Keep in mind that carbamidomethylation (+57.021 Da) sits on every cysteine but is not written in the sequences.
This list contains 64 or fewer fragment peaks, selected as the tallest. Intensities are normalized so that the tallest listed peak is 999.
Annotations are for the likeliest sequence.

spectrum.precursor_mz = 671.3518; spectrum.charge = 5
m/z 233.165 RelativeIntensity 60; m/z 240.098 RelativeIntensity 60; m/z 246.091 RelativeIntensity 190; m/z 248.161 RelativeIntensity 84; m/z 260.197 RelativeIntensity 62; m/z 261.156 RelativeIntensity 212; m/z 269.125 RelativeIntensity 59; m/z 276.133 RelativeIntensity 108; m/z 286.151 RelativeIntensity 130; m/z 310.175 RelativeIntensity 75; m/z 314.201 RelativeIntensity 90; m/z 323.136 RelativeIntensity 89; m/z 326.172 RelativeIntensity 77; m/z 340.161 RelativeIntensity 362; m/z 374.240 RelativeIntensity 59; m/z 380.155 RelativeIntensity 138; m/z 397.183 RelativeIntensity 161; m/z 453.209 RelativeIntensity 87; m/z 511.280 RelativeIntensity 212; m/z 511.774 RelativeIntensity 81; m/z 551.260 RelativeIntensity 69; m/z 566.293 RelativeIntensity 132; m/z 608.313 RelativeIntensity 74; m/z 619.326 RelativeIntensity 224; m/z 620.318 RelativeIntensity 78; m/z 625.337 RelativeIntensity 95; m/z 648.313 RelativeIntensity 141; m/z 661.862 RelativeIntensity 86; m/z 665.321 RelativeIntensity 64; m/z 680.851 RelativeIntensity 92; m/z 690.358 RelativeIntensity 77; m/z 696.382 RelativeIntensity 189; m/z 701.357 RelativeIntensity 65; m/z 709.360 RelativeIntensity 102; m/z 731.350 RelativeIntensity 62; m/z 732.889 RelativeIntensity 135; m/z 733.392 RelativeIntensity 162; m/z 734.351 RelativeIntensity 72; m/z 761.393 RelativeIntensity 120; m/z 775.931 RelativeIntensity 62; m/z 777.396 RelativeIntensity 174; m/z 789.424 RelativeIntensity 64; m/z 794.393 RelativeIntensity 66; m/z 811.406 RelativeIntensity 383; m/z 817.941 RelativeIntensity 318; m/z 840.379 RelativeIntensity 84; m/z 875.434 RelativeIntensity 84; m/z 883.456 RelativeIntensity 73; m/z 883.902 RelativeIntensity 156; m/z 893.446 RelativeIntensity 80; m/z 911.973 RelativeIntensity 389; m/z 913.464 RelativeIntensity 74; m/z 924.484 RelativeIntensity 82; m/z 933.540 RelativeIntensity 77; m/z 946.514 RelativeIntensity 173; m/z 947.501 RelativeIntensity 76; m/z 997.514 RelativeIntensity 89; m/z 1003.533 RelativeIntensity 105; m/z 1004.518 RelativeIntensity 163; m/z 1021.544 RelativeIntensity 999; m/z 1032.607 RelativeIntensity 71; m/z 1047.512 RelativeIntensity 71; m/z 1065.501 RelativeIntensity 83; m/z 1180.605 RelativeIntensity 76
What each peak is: 246.091: int GMG; 261.156: y2; 269.125: int GPGG; 286.151: int ER; 326.172: int PID; 340.161: int PGGQ; 374.240: y3; 511.280: y9(2+); 566.293: y10-18(2+); 608.313: b18(3+); 619.326: b11(2+); 625.337: y5; 648.313: int PIDANH; 680.851: y13(2+); 696.382: y6; 709.360: y14(2+); 732.889: b14(2+); 733.392: b14(2+) 13C; 789.424: b15(2+); 794.393: y7-17; 811.406: y7; 817.941: b16(2+); 883.456: b17(2+); 911.973: b18(2+); 924.484: y8; 946.514: b8; 1003.533: y9-18; 1004.518: y9-17; 1021.544: y9; 1180.605: b10
Likeliest peptide: PPERPQQLPHGLGGIGMGLGPGGQPIDANHLNK
Probability correct: 99%
Theoretical neutral mass: 3351.7259 Da; Explained intensity: 65%; Cleavages seen: 17 of 32; From protein: Heterogeneous nuclear ribonucleoprotein M (HNRNPM, P52272); Residues: 290-322; Species: Homo sapiens; Observed mass: 3351.723 Da

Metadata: Species sampled: Homo sapiens. Sample conditions: material: cell line; strain: OVCAR5. Frag. method: HCD.